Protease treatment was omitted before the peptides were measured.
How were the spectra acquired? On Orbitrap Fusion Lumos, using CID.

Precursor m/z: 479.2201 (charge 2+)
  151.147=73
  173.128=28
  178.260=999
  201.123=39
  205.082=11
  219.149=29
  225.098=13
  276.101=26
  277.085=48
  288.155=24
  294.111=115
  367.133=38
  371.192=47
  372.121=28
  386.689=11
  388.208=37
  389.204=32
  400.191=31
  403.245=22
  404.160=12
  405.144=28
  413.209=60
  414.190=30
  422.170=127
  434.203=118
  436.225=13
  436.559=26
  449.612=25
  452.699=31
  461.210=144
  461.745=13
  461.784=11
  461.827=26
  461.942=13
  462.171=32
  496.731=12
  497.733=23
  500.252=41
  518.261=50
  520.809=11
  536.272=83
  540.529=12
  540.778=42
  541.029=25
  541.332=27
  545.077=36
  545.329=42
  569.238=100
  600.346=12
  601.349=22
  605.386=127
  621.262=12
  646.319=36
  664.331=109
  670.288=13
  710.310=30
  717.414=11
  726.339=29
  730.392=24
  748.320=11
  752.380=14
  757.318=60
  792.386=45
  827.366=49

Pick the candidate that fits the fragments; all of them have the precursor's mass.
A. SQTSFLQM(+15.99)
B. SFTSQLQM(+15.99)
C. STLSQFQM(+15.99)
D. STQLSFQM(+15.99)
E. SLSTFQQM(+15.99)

Result: E, SLSTFQQM(+15.99). Looking at matched b and y ions, we get 3 for A, 3 for B, 5 for C, 3 for D and 11 for E.

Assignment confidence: 99%
Marked peaks:
422.17 y3
294.11 y2
664.33 b6
569.24 y4
536.27 b5
757.32 y6
518.26 b5-H2O
277.09 y2-NH3
371.19 b4-H2O
792.39 b7
201.12 b2
646.32 b6-H2O
389.20 b4
173.13 a2
405.14 y3-NH3
276.10 y2-H2O
288.16 b3
670.29 y5
404.16 y3-H2O